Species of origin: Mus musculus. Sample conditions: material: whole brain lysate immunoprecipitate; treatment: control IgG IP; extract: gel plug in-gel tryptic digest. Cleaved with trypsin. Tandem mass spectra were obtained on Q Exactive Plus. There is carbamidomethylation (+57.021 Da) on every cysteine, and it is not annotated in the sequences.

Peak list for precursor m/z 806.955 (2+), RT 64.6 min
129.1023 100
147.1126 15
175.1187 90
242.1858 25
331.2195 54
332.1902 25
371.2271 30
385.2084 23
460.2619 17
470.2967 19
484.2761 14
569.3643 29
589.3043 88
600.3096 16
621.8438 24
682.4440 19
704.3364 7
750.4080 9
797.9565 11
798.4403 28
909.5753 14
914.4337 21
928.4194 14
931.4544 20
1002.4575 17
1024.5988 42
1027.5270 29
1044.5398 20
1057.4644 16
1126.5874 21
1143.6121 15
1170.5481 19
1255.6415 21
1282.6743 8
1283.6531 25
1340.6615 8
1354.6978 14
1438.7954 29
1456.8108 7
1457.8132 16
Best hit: LKEVVLQVDEERR
Confidence: 99%
PTMs: none
Chemical formula: C69H121N21O23
Theoretical neutral mass: 1611.8944 Da
Matched intensity: 67%
Bonds covered: 11 of 12
Organism: Mus musculus
Precursor neutral mass: 1611.895 Da
Order not shown by the fragments: Q7-V8
Marked peaks:
129.1023 100 unassigned
147.1126 15 unassigned
175.1187 90 y_1
242.1858 25 b_2
331.2195 54 y_2
332.1902 25 unassigned
371.2271 30 b_3
385.2084 23 unassigned
460.2619 17 y_3
470.2967 19 b_4
484.2761 14 unassigned
569.3643 29 b_5
589.3043 88 y_4
600.3096 16 unassigned
621.8438 24 y_10++
682.4440 19 b_6
704.3364 7 y_5
750.4080 9 y_12++
797.9565 11 precursor-H2O++
798.4403 28 precursor-NH3++
909.5753 14 b_8
914.4337 21 y_7-NH3
928.4194 14 unassigned
931.4544 20 y_7
1002.4575 17 unassigned
1024.5988 42 b_9
1027.5270 29 y_8-NH3
1044.5398 20 y_8
1057.4644 16 unassigned
1126.5874 21 y_9-NH3
1143.6121 15 y_9
1170.5481 19 unassigned
1255.6415 21 unassigned
1282.6743 8 b_11
1283.6531 25 unassigned
1340.6615 8 unassigned
1354.6978 14 y_11-NH3
1438.7954 29 b_12
1456.8108 7 unassigned
1457.8132 16 unassigned
Likely interfering peptide: RHVFGESDELIGQK (2+), giving y_1 147.11, y_3 332.19, b_8 928.42, b_9 1057.46, b_10 1170.55, b_12 1340.66